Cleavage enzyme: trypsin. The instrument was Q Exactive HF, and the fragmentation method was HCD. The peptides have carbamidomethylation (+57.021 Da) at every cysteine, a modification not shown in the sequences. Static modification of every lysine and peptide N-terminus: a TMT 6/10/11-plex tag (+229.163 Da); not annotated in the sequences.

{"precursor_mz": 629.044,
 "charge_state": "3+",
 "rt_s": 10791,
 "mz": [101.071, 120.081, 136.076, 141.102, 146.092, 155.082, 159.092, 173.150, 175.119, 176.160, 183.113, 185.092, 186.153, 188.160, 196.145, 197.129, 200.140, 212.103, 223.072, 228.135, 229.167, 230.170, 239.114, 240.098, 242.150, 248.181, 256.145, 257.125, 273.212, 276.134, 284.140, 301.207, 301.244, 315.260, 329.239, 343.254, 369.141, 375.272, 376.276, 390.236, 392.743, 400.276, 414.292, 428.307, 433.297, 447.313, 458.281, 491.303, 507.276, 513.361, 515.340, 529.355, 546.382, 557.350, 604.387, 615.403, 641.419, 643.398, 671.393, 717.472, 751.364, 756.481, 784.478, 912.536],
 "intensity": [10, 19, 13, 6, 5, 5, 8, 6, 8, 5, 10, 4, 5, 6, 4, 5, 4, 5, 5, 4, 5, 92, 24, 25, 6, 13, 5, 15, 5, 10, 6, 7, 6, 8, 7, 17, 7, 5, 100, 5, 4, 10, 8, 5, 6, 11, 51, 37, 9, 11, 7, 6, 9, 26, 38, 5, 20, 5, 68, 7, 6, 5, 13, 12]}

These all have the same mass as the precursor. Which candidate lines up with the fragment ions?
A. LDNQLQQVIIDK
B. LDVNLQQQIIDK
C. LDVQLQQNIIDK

Answer: B

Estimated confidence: near certain
Peaks accounted for:
101.071: imm Q
200.140: int(NL-CO)
228.135: int(NL)
230.170: whole tag
242.150: int(LQ)
257.125: int(QQ)
315.260: a1
343.254: b1
376.276: y1
458.281: b2
491.303: y2
529.355: a3
557.350: b3
604.387: y3
643.398: a4
671.393: b4
717.472: y4
756.481: a5
784.478: b5
912.536: b6